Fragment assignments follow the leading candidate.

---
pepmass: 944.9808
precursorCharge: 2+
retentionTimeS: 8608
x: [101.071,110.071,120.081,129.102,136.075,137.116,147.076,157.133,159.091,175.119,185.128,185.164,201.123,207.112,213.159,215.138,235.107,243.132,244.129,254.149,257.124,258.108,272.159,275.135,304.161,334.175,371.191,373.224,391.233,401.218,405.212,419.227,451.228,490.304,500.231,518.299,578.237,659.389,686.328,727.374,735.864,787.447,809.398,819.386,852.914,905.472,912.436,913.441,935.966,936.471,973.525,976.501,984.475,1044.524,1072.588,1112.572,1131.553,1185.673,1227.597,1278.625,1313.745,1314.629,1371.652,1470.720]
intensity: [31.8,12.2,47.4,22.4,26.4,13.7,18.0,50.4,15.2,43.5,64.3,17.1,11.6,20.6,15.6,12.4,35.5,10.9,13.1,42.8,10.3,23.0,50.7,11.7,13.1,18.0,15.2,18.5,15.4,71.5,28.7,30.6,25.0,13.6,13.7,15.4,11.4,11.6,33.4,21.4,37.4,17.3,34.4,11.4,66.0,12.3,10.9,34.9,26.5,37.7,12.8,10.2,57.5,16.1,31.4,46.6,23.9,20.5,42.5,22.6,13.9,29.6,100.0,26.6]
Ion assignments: y1 = 175.119, y2 = 304.161, y3 = 451.228, y5 = 727.374, y7 = 913.441, y8 = 984.475, y9 = 1112.572, y10 = 1227.597, y11 = 1314.629, y12 = 1371.652, y12++ = 686.328, y13 = 1470.720, y13++ = 735.864, y14++ = 809.398, y15++ = 852.914, b2 = 185.128, b3 = 272.159, b4 = 419.227, b5 = 518.299, b9 = 905.472, b10 = 976.501, b3-H2O = 254.149, b4-H2O = 401.218, a2 = 157.133, a4 = 391.233, a5 = 490.304, parent-H2O++ = 935.966, internal IS = 201.123, internal SF-CO = 207.112, internal SF = 235.107, internal N[+0.9840]K = 244.129, internal AGE = 258.108, internal SFV = 334.175, F immonium = 120.081, Y immonium = 136.075, parent-H2O++ iso1 = 936.471
Best match: AISFVGSN[+0.9840]KAGEYIFER (secure, 99%)
Modifications: deamidation on N8 | Elemental formula: C86H129N21O27 | Precursor mass error: +5.5 ppm | Explained intensity: 73% | Bond coverage: 13 of 16 | Species: Homo sapiens | Neutral mass: 1887.947 Da | Residues whose order the peaks leave open: A1-I2, G11-E12, Y13-I14

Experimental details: The sample comes from Homo sapiens. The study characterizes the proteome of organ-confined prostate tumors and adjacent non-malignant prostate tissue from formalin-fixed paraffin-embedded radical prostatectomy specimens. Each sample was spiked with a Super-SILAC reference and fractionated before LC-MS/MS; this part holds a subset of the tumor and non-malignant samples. Experimental condition: material: prostate tissue (FFPE radical prostatectomy); extract: whole cell protein extract, SAX fractionated; method: Super-SILAC spike-in reference, Q Exactive. Peptides were produced with trypsin as the protease. The fragments were produced by HCD.